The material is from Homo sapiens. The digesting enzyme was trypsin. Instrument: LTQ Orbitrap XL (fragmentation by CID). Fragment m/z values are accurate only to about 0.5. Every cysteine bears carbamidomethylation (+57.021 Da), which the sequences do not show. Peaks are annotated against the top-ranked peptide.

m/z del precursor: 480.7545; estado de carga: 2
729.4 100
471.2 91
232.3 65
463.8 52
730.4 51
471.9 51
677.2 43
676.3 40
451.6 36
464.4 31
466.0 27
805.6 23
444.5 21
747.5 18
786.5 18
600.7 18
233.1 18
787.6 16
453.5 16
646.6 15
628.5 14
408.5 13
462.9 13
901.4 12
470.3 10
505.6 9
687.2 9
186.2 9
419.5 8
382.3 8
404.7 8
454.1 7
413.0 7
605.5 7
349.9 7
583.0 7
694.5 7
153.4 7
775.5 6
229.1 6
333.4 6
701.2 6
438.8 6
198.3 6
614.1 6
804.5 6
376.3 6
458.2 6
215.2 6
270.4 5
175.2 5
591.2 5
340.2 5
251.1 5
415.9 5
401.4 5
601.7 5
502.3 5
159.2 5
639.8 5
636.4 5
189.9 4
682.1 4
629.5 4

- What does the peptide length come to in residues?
  7 residues long.

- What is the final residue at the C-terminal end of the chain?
  R, arginine.

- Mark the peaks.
  175.2  y1 +R
232.3  y2 +G
676.3  y5 +WEE
804.5  y6 +K
471.2  b3 +RKW
729.4  b5 +EE
786.5  b6 +G
215.2  y2-NH3
453.5  b3-H2O
471.9  parent-H2O++
159.2  Imm-W
730.4  b5 M+1

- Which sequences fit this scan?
  1. RKWEEGR | 99%

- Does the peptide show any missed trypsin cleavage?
  2: after R1 and K2.